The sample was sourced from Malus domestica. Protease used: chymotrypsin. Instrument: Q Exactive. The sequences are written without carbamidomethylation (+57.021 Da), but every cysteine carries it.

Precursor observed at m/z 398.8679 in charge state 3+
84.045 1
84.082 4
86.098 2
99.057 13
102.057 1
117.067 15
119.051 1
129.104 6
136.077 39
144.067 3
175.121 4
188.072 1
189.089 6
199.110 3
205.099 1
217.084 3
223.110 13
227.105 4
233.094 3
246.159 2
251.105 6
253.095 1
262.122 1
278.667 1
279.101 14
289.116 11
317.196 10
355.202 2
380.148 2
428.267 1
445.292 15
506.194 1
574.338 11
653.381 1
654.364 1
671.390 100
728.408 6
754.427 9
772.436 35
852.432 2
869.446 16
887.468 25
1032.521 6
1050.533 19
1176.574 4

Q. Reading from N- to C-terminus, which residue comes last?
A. Arginine, symbol R.

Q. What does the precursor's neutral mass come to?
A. 1193.582 Da, obtained as 3 × (m/z − 1.00728).

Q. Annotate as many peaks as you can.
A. 671.390: y6; 136.077: immonium Y; 772.436: y7; 887.468: y8; 1050.533: y9; 117.067: a2; 445.292: y4; 279.101: int(YD); 223.110: int(SY-CO); 574.338: y5; 317.196: y3; 754.427: y7-H2O; 189.089: int(DT-CO); 1032.521: y9-H2O; 251.105: int(SY); 175.121: y1; 84.082: immonium K-NH3; 227.105: int(PE); 217.084: int(DT); 199.110: int(TP); 233.094: int(SY-H2O); 246.159: y2; 355.202: int(PEK); 380.148: int(YDT); 102.057: immonium E; 84.045: immonium E-H2O; 428.267: y4-NH3; 506.194: b5-H2O; 653.381: y6-H2O; 654.364: y6-NH3; 278.667: y5-H2O^2

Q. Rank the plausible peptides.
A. GSYDTPEKAAR - very high